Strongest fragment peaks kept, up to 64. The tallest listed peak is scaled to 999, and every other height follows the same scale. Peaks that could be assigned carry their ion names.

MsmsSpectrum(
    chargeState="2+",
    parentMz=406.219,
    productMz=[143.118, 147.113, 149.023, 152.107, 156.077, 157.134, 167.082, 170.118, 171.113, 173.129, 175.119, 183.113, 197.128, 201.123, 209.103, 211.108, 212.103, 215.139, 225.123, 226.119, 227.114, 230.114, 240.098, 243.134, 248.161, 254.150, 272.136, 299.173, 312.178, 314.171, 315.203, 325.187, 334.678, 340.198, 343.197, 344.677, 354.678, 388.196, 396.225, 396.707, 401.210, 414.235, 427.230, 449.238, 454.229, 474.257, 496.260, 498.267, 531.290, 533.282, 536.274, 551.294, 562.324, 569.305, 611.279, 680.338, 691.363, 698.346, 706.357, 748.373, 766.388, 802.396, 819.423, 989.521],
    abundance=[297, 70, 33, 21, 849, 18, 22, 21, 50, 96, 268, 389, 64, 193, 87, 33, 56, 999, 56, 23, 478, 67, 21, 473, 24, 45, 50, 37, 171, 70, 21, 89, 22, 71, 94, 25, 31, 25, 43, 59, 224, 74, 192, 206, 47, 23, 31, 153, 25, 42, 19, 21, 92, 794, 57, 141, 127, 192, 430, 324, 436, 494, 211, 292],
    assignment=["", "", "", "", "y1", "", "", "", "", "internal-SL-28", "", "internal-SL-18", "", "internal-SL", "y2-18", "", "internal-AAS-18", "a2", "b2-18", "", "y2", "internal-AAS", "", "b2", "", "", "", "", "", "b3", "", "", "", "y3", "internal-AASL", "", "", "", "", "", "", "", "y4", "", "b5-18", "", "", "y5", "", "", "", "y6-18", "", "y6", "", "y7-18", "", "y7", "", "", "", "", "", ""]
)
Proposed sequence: LEAASLAH
Est. probability: 0.99
Modified residues: none; Chemical formula: C35H58N10O12; Monoisotopic mass: 810.4236 Da; Backbone bonds with an ion: 7 of 7; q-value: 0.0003; Peptide ends: one end was not made by the enzyme

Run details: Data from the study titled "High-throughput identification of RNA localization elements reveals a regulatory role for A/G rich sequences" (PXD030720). The sample analysed here came from Mus musculus. Digestion enzyme: trypsin. Data acquired on Q Exactive HF. Note that fragments of known charge are reported as if singly charged.